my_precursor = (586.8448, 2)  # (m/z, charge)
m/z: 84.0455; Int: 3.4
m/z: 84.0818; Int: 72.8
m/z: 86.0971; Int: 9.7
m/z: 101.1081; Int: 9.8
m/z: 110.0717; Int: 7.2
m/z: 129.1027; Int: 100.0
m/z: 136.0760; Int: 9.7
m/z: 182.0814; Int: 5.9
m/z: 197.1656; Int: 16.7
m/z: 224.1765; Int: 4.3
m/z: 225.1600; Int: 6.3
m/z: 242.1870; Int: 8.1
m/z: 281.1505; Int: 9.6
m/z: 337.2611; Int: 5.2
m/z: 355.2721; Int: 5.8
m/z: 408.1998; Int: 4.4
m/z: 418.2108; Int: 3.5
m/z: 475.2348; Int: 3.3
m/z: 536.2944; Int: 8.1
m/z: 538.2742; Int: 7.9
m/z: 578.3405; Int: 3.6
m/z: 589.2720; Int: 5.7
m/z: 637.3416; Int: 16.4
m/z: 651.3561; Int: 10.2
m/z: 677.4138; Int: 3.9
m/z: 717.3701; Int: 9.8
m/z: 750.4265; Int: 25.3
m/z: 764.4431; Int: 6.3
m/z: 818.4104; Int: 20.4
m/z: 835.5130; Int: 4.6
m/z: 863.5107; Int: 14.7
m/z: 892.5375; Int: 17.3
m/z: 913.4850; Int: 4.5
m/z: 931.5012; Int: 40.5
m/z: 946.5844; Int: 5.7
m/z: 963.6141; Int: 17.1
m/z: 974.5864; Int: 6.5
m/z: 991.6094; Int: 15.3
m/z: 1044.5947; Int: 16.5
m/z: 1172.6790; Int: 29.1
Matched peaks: 182.08 y1 +Y | 281.15 y2 +V | 418.21 y3 +H | 475.23 y4 +G | 589.27 y5 +N | 717.37 y6 +K | 818.41 y7 +T | 931.50 y8 +L | 1044.59 y9 +L | 242.19 b2 +KL | 355.27 b3 +L | 892.54 b8 | 991.61 b9 +V | 913.49 y8-H2O | 224.18 b2-H2O | 225.16 b2-NH3 | 337.26 b3-H2O | 974.59 b9-NH3 | 101.11 a1 | 963.61 a9 | 1172.68 prec | 408.20 int(NGHV) | 84.08 imm(K-NH3) | 86.10 imm(L/I) | 110.07 imm(H) | 136.08 imm(Y)
Matches:
  KLLTKNGHVY, probability 0.99
Chemical formula: C54H89N15O14; Matched intensity: 61%; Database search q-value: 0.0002; From protein: FACT complex subunit SSRP1 (SSRP1, Q08945); Residues: 63-72; Protein's organism: Homo sapiens; Observed mass: 1171.675 Da

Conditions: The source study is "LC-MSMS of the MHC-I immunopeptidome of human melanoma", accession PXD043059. In terms of species, the sample is from Homo sapiens. Conditions of this sample: extract: MHC class I immunoprecipitated peptides. Data were acquired on peptides that had not been treated with a protease. The measurements were made on orbitrap.